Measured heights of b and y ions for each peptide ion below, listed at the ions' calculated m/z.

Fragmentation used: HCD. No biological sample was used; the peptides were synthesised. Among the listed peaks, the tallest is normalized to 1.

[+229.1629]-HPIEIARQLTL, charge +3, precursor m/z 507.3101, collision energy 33
132.102  0.143 y1
232.645  0.048 b2++
233.150  0.143 y2
289.187  0.143 b3++
353.708  0.333 b4++
367.229  1.000 b1
464.282  0.048 b2
523.819  0.095 b7++
577.366  0.048 b3
587.848  0.190 b8++
630.393  0.143 y5
644.390  0.190 b9++
694.914  0.095 b10++
701.430  0.143 y6
706.409  0.095 b4
814.515  0.143 y7
943.557  0.286 y8

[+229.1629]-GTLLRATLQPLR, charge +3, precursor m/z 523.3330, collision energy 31
175.119  0.890 y1
193.132  0.020 y3++
287.192  0.020 b1
288.203  0.020 y2
313.703  0.010 y5++
385.256  0.260 y3
385.758  0.320 b5++
388.239  0.080 b2
421.276  0.040 b6++
471.800  0.110 b7++
477.796  0.010 y8++
501.323  0.320 b3
513.314  0.190 y4
528.342  0.220 b8++
590.880  0.020 y10++
592.372  1.000 b9++
614.407  0.140 b4
626.398  0.140 y5
640.898  0.240 b10++
641.404  0.230 y11++
697.440  0.620 b11++
727.446  0.160 y6
798.483  0.280 y7
1055.677  0.010 b8
1183.736  0.040 b9

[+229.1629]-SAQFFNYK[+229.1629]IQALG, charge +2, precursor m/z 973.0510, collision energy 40
189.123  0.030 y2
317.202  0.680 b1
388.239  0.580 b2
516.298  1.000 b3
663.366  0.490 b4
722.903  0.540 b8++
779.435  0.190 y11++
810.435  0.310 b5
843.474  0.230 b10++
858.561  0.090 y6
878.993  0.040 b11++
924.478  0.490 b6
1021.624  0.040 y7
1087.541  0.220 b7
1135.667  0.030 y8
1282.736  0.030 y9
1429.804  0.020 y10

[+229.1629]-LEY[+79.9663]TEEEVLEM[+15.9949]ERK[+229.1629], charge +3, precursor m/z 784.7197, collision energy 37
266.692  0.490 y2++
331.213  0.270 y3++
343.254  0.790 b1
376.276  1.000 y1
404.731  0.220 y4++
469.252  0.060 y5++
472.297  0.580 b2
532.377  0.120 y2
575.329  0.120 y7++
639.850  0.130 y8++
661.419  0.050 y3
704.371  0.050 y9++
715.327  0.290 b3
816.374  0.210 b4
937.497  0.060 y5
945.417  0.390 b5
1074.459  0.310 b6
1203.502  0.470 b7
1302.570  0.250 b8
1415.654  0.140 b9
1544.697  0.090 b10

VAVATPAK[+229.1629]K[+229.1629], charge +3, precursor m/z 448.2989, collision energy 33
171.113  0.260 b2
270.181  0.070 b3
341.218  0.020 b4
367.270  0.040 y2++
376.276  0.130 y1
402.789  0.070 y3++
451.315  1.000 y4++
501.839  0.360 y5++
537.358  0.600 y6++
586.892  0.290 y7++
622.411  0.120 y8++
901.624  0.020 y4

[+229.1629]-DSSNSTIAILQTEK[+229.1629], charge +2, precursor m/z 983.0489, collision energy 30
345.197  0.590 b1
376.276  0.950 y1
432.229  0.230 b2
505.318  0.380 y2
519.261  0.180 b3
606.366  0.690 y3
633.304  0.290 b4
720.336  0.270 b5
734.425  0.540 y4
821.384  0.500 b6
847.509  1.000 y5
934.468  0.720 b7
960.593  0.490 y6
1005.505  0.960 b8
1031.630  0.730 y7
1118.589  0.760 b9
1144.714  0.200 y8
1231.673  0.350 b10
1245.762  0.150 y9
1332.794  0.120 y10
1359.732  0.160 b11
1446.837  0.060 y11
1460.779  0.060 b12
1533.869  0.070 y12
1589.822  0.110 b13
1620.901  0.110 y13

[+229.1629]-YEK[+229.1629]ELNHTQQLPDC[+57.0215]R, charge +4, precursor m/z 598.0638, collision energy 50
175.119  0.210 y1
274.118  0.020 y4++
335.150  1.000 y2
393.234  0.100 b1
440.271  0.100 b3++
450.177  0.040 y3
491.942  0.010 b8+++
504.792  0.410 b4++
522.276  0.120 b2
547.229  0.160 y4
561.334  0.140 b5++
618.355  0.330 b6++
660.313  0.040 y5
686.885  0.010 b7++
788.372  0.030 y6
879.534  0.020 b3
916.431  0.020 y7
1008.577  0.030 b4
1017.478  0.010 y8
1235.704  0.010 b6

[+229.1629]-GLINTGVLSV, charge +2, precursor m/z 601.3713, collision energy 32
118.086  0.060 y1
205.118  0.440 y2
318.202  0.080 y3
400.276  0.060 b2
513.360  0.150 b3
627.403  0.130 b4
728.450  0.100 b5
785.472  0.840 b6
884.540  1.000 b7
997.624  0.170 b8

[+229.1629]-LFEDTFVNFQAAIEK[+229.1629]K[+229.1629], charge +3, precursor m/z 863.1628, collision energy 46
343.254  0.590 b1
367.270  0.030 y2++
376.276  0.330 y1
431.792  0.020 y3++
488.334  0.030 y4++
490.323  0.290 b2
523.852  0.020 y5++
559.371  0.020 y6++
619.365  0.270 b3
733.534  0.160 y2
734.392  1.000 b4
835.440  0.670 b5
862.576  0.130 y3
975.660  0.080 y4
982.508  0.420 b6
1046.697  0.070 y5
1081.577  0.140 b7
1117.734  0.080 y6
1195.620  0.110 b8
1470.747  0.020 b10

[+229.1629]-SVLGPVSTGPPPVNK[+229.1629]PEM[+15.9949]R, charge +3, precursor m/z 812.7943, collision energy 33
175.119  0.170 y1
317.202  0.270 b1
322.154  0.180 y2
416.271  0.530 b2
453.257  0.020 y5++
510.279  0.040 y6++
529.355  0.650 b3
548.250  0.160 y4
586.376  1.000 b4
608.339  0.060 y8++
656.866  0.160 y9++
683.429  0.030 b5
705.392  0.540 y10++
733.903  0.280 y11++
782.497  0.480 b6
784.427  0.140 y12++
827.943  0.090 y13++
869.529  0.220 b7
926.003  0.080 y15++
945.067  0.170 b15++
954.514  0.150 y16++
970.577  0.180 b8
1011.056  0.100 y17++
1019.551  0.050 y6
1027.599  0.680 b9
1058.114  0.160 b17++
1060.590  0.020 y18++
1131.632  0.040 b18++
1215.672  0.130 y8
1312.724  0.160 y9
1409.777  0.040 y10
1466.799  0.030 y11

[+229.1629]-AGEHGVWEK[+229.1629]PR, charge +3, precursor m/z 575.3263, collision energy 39
175.119  0.190 y1
272.172  0.290 y2
301.207  0.100 b1
312.669  0.550 b4++
315.218  0.190 y3++
341.180  1.000 b5++
358.229  0.080 b2
379.740  0.040 y4++
390.714  0.220 b6++
472.779  0.060 y5++
483.753  0.050 b7++
487.271  0.580 b3
522.314  0.020 y6++
548.275  0.080 b8++
550.824  0.080 y7++
619.354  0.420 y8++
624.330  0.150 b4
629.430  0.130 y3
681.352  0.190 b5
712.386  0.160 y10++
726.904  0.160 b9++
758.472  0.120 y4
775.430  0.180 b10++
780.420  0.170 b6
944.552  0.290 y5
966.500  0.050 b7
1043.620  0.060 y6
1095.542  0.090 b8
1100.641  0.190 y7
1237.700  0.040 y8

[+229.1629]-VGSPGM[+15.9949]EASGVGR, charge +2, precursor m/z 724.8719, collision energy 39
175.119  0.570 y1
232.140  0.150 y2
329.239  0.980 b1
331.209  0.060 y3
386.260  0.510 b2
388.230  0.280 y4
473.292  1.000 b3
475.262  0.130 y5
488.729  0.020 y10++
546.299  0.540 y6
627.366  0.180 b5
675.342  0.200 y7
774.402  0.030 b6
879.399  0.020 y9
903.444  0.030 b7
974.481  0.020 b8
976.452  0.050 y10
1118.535  0.030 b10
1120.505  0.060 y12

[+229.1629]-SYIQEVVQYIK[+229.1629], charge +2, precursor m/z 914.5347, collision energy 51
317.202  1.000 b1
376.276  0.240 y1
480.266  0.870 b2
489.360  0.100 y2
593.350  0.420 b3
652.423  0.040 y3
721.408  0.420 b4
780.482  0.010 y4
850.451  0.360 b5
949.519  0.070 b6